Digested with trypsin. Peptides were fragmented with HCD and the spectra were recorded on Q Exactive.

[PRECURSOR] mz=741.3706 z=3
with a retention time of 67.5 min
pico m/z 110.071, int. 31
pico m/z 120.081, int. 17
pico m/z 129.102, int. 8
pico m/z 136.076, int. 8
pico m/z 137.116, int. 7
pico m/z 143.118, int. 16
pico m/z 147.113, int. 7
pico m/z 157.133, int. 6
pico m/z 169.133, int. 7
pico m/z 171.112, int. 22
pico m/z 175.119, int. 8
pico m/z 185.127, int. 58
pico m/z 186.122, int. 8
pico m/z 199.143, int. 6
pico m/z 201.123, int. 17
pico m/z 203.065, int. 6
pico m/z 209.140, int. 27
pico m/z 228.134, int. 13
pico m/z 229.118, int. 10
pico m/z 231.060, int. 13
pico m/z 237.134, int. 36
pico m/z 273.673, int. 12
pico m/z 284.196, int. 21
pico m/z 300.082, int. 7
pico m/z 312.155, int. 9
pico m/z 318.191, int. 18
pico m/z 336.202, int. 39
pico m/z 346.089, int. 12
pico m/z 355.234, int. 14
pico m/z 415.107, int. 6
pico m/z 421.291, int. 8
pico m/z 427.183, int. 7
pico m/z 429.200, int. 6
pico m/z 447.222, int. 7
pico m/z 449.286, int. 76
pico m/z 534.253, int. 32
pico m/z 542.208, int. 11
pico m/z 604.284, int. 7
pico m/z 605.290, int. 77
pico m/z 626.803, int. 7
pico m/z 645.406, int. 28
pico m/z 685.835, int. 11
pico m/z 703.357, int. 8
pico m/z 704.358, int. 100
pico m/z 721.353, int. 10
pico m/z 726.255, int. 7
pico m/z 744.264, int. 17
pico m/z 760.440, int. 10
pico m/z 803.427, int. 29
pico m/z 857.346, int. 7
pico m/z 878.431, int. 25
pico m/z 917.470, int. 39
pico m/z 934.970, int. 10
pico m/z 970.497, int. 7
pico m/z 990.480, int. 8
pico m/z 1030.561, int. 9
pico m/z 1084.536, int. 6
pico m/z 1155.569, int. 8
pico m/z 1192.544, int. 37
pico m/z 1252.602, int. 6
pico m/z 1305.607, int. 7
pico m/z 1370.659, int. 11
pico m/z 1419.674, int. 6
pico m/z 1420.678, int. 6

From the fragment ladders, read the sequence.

The precursor, m/z 741.3706 with charge state 3+, has neutral mass 2221.090 Da.

The y-ion series, read from the C-terminus, with a start of 19.018 (water plus a proton):
y1 185.127: +166.109 = R(+10.01)
y3 447.222: +262.095 = possibly D + F, or M + M (order not shown)
y4 534.253: +87.031 = S
y5 605.290: +71.037 = A
y6 704.358: +99.068 = V
y7 803.427: +99.069 = V
y8 917.470: +114.043 = N
y9 1030.561: +113.091 = L/I
Going from the last y ion to the whole peptide (MH+): 1191.54 = unidentified residues

Start at 1.007 (a proton) and follow the b series from the N-terminus:
b2 237.134: +236.127 = possibly H + V (order not shown)
b3 336.202: +99.068 = V
b4 449.286: +113.084 = L/I
b6 645.406: +196.120 = possibly P + V (order not shown)
b7 760.440: +115.034 = D
b9 990.480: +230.040 = a gap consistent with D + D
b11 1192.544: +202.064 = possibly A + M, or D + S (order not shown)
b13 1419.674: +227.130 = possibly A + R, or L/I + N, or Q + V (order not shown)

The steps fix <gap 236.127>VL<gap 196.120>D<gap 230.040><gap 202.064>LNVVAS<gap 262.095>R[+10.0083], where a mass stands for residues that they leave open. Read L as L or I.

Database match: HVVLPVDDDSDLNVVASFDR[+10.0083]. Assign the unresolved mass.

236.127 Da is HV, whose residues add up to 236.127.
196.120 Da is PV, whose residues add up to 196.121.
230.040 Da is DD, whose residues add up to 230.054.
202.064 Da is SD, whose residues add up to 202.059.
262.095 Da is FD, whose residues add up to 262.095.
Whole peptide: calculated 2221.089 Da, measured 2221.090.

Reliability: very strong, 99%
Fragment annotation: 185.127: y1; 447.222: y3; 534.253: y4; 605.290: y5; 704.358: y6; 803.427: y7; 917.470: y8; 1030.561: y9; 237.134: b2; 336.202: b3; 449.286: b4; 273.673: b5(2+); 645.406: b6; 760.440: b7; 990.480: b9; 1192.544: b11; 1419.674: b13; 318.191: b3-18; 209.140: a2; 421.291: a4; 143.118: internal VA-28; 171.112: internal VA; 199.143: internal VV; 201.123: internal DL-28; 203.065: internal DS; 228.134: internal LN; 229.118: internal DL; 231.060: internal DD; 312.155: internal PVD; 346.089: internal DDD; 427.183: internal PVDD; 542.208: internal PVDDD; 110.071: Imm-H; 120.081: Imm-F; 1420.678: b13 M+1